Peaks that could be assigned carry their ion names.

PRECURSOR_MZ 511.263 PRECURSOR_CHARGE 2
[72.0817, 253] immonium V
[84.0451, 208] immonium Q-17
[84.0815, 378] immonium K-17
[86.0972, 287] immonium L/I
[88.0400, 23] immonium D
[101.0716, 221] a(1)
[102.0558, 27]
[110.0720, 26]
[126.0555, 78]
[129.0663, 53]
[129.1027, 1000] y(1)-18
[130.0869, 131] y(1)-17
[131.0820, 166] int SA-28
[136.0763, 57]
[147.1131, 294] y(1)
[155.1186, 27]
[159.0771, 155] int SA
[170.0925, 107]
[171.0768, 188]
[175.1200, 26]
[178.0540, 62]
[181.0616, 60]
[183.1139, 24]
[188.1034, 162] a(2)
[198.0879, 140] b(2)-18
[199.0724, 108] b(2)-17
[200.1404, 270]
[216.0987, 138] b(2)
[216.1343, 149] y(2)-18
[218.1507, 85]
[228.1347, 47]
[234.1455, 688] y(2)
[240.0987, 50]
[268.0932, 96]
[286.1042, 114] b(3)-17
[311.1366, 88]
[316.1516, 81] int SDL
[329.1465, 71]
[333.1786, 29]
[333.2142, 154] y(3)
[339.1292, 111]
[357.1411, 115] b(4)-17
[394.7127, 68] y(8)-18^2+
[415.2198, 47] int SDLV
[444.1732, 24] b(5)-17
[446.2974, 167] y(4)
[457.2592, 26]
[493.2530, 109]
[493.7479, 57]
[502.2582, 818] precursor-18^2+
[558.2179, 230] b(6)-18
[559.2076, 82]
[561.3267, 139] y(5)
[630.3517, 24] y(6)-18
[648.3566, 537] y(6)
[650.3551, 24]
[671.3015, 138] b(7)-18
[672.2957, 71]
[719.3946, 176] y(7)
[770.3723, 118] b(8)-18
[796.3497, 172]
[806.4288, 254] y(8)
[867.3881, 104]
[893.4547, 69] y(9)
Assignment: QSSASDLVSK
P(correct): 99%
Lower-ranked matches: none found
Modifications: none
Molecular formula: C41H72N12O18
Intensity explained: 78%
Protein match: Histone-lysine N-methyltransferase 2A (KMT2A, Q03164)
Stretches of unproven order: none

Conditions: Species sampled: Homo sapiens. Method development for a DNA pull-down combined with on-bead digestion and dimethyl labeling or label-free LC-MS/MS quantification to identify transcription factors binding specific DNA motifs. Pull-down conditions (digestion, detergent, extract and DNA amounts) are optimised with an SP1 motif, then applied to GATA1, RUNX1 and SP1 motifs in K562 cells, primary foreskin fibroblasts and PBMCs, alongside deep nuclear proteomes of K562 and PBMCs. Recorded for this sample: treatment: SP1 motif DNA; method: label-free; reduction/alkylation: DTT and iodoacetamide. The enzyme used for digestion was trypsin. Fragmentation | HCD.